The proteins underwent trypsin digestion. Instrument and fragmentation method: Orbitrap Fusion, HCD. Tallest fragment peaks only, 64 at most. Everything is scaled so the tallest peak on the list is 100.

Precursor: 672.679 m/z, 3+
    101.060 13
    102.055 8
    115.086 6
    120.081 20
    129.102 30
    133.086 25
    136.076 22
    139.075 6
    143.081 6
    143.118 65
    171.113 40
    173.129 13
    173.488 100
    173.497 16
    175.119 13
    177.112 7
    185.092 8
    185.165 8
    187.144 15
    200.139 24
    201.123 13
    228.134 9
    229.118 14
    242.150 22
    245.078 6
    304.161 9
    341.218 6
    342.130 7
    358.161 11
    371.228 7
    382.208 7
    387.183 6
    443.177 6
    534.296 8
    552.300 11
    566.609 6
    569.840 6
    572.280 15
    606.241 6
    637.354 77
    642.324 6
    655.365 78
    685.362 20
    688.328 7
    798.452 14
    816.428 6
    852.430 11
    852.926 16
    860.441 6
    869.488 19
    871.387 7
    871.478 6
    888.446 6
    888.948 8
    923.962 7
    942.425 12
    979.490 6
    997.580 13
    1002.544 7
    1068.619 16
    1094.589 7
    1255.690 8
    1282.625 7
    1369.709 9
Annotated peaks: 175.119 [y1 +R]; 572.280 [y4 +AYY]; 685.362 [y5 +L]; 798.452 [y6 +L]; 869.488 [y7 +A]; 997.580 [y8 +K]; 1068.619 [y9 +A]; 1369.709 [y12 +DDA]; 852.430 [y15++ +GNY]; 171.113 [b2 +AV]; 242.150 [b3 +A]; 143.118 [a2]; 136.076 [immonium Y]; 852.926 [y15++ isotope]
Proposed peptide: AVAAGNYDDAAKALLAYYR
Certainty: confident
Theoretical neutral mass: 2015.0112 Da | Intensity explained: 29% | Backbone bonds with an ion: 11 of 18 | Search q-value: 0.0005 | Precursor neutral mass: 2015.015 Da | Residues the ladder does not order: A1-V2, G5-Y7, D8-A10, A16-Y18